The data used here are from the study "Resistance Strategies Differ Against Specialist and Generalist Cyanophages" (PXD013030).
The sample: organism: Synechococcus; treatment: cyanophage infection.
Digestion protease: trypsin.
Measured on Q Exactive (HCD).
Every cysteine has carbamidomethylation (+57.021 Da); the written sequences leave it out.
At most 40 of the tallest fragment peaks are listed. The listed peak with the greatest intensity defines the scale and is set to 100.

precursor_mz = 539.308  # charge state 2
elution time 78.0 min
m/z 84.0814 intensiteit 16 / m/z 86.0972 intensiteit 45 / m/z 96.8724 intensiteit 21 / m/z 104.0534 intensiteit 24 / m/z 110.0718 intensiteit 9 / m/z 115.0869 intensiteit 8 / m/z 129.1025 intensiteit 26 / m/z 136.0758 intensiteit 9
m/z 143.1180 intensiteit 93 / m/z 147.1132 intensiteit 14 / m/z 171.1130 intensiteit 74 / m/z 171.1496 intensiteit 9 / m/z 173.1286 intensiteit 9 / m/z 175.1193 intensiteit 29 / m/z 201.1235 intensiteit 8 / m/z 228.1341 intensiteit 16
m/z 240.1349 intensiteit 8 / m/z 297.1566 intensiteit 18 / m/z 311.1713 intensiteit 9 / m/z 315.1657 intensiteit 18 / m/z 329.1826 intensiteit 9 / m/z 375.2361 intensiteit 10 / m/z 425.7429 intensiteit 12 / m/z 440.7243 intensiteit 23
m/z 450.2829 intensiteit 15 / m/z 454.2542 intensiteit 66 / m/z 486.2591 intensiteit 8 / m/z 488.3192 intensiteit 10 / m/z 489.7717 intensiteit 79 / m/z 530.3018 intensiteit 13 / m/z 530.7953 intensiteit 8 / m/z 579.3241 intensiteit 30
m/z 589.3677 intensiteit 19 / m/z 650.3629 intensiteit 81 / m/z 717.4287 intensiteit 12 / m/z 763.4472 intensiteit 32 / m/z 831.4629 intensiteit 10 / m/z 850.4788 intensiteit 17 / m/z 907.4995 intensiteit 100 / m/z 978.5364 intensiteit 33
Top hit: VAGSIAEFKR
Confidence: 0.99
Formula: C48H80N14O14; Peptide ends: one end was not made by the enzyme
Peak identities:
m/z 84.0814 intensiteit 16 "imm K-NH3" / m/z 86.0972 intensiteit 45 "imm L/I" / m/z 96.8724 intensiteit 21 "?" / m/z 104.0534 intensiteit 24 "?" / m/z 110.0718 intensiteit 9 "?" / m/z 115.0869 intensiteit 8 "?" / m/z 129.1025 intensiteit 26 "?" / m/z 136.0758 intensiteit 9 "?"
m/z 143.1180 intensiteit 93 "a2" / m/z 147.1132 intensiteit 14 "?" / m/z 171.1130 intensiteit 74 "b2" / m/z 171.1496 intensiteit 9 "?" / m/z 173.1286 intensiteit 9 "SI-CO internal" / m/z 175.1193 intensiteit 29 "y1" / m/z 201.1235 intensiteit 8 "SI internal" / m/z 228.1341 intensiteit 16 "b3"
m/z 240.1349 intensiteit 8 "?" / m/z 297.1566 intensiteit 18 "b4-H2O" / m/z 311.1713 intensiteit 9 "?" / m/z 315.1657 intensiteit 18 "b4" / m/z 329.1826 intensiteit 9 "AGSI internal" / m/z 375.2361 intensiteit 10 "?" / m/z 425.7429 intensiteit 12 "y7 2+" / m/z 440.7243 intensiteit 23 "?"
m/z 450.2829 intensiteit 15 "y3" / m/z 454.2542 intensiteit 66 "y8 2+" / m/z 486.2591 intensiteit 8 "?" / m/z 488.3192 intensiteit 10 "?" / m/z 489.7717 intensiteit 79 "y9 2+" / m/z 530.3018 intensiteit 13 "prec-H2O 2+" / m/z 530.7953 intensiteit 8 "prec-NH3 2+" / m/z 579.3241 intensiteit 30 "y4"
m/z 589.3677 intensiteit 19 "?" / m/z 650.3629 intensiteit 81 "y5" / m/z 717.4287 intensiteit 12 "?" / m/z 763.4472 intensiteit 32 "y6" / m/z 831.4629 intensiteit 10 "?" / m/z 850.4788 intensiteit 17 "y7" / m/z 907.4995 intensiteit 100 "y8" / m/z 978.5364 intensiteit 33 "y9"